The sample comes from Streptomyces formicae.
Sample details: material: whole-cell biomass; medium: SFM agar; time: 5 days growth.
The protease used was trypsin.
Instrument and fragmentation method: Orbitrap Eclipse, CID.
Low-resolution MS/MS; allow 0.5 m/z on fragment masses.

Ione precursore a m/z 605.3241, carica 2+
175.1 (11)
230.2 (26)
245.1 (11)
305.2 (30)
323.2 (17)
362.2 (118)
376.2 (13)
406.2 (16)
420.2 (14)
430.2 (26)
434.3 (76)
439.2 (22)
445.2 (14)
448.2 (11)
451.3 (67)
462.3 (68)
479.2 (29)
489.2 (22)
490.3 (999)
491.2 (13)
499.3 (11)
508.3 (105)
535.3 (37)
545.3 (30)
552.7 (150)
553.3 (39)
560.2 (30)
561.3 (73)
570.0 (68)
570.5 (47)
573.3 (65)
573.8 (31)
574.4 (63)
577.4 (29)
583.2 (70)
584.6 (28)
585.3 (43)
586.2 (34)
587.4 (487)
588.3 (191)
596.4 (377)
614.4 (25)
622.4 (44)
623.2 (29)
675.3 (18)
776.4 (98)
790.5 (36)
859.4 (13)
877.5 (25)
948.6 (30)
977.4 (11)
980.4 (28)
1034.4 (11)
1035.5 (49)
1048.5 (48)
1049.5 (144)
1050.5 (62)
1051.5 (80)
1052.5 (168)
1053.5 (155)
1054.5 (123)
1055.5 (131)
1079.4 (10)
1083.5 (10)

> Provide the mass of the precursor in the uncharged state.
In daltons, 1208.634, from (m/z − 1.00728) × 2.

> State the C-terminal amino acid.
R = arginine.

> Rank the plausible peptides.
#1 [TMTpro]-ETSPASASR (confidence 99%)

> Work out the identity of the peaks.
ion	m/z
y1	175.1
b1	434.3
b2	535.3
p-H2O^2+	596.4
b3	622.4
y8	776.4
b5	790.5
b6	877.5
b7	948.6
b8	1035.5

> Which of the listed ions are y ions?
y1 and y8.

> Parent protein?
Zinc-finger domain-containing protein (KY5_4052, A0A291QB94), residues 137 to 145.

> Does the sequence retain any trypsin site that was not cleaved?
None.